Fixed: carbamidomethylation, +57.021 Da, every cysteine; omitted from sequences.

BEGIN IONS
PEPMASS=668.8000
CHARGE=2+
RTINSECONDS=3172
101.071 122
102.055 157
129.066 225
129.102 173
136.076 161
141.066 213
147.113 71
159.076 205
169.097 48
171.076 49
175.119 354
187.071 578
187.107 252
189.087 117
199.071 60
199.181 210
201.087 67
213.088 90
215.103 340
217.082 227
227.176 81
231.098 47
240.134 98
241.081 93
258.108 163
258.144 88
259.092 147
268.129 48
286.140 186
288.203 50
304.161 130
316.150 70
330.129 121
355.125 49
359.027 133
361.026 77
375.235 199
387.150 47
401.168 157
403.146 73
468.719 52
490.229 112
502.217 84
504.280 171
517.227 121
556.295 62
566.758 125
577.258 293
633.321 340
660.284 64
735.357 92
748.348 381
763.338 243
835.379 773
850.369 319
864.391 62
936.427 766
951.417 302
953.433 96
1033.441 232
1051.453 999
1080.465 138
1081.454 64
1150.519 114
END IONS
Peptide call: ADVDTSDEESIR (high)
Mods: none; Molecular formula: C52H85N15O26; Theoretical neutral mass: 1335.5790 Da; Mass error: +4.8 ppm; Matched intensity: 66%; Protein match: Melanophilin (MLPH, Q9BV36); Position in protein: 309-320; Taxon: Homo sapiens; Residues whose order the peaks leave open: A1-D2
Peak labels: 102.055 [E immonium], 159.076 [a2], 171.076 [internal-TS-18], 175.119 [y1], 187.071 [b2], 187.107 [internal-DV-28], 189.087 [internal-TS], 199.071 [internal-DT-18], 215.103 [internal-DV], 217.082 [internal-DT], 231.098 [internal-EE-28], 241.081 [internal-EE-18], 258.144 [a3], 259.092 [internal-EE], 268.129 [b3-18], 286.140 [b3], 288.203 [y2], 316.150 [internal-VDT], 330.129 [internal-DVD], 375.235 [y3], 401.168 [b4], 468.719 [y8^2], 502.217 [b5], 504.280 [y4], 517.227 [y9-18^2], 566.758 [y10-18^2], 633.321 [y5], 660.284 [parent-17^2], 748.348 [y6], 835.379 [y7], 936.427 [y8], 1033.441 [y9-18], 1051.453 [y9], 1150.519 [y10]
Likely interfering peptide: GAEETSWSGEER, 2+, precursor 669.28. Ions: 129.066 [b2], 258.108 [b3], 304.161 [y2], 387.150 [b4], 490.229 [y4], 577.258 [y5], 763.338 [y6], 850.369 [y7], 951.417 [y8], 1080.465 [y9]

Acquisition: The sample was taken from Homo sapiens. Sample details: material: prostate tissue, formalin-fixed paraffin-embedded; method: Super-SILAC spike-in standard, SAX fractionation, Q Exactive; extract: whole cell protein extract, FASP digest. The fragments were produced by HCD.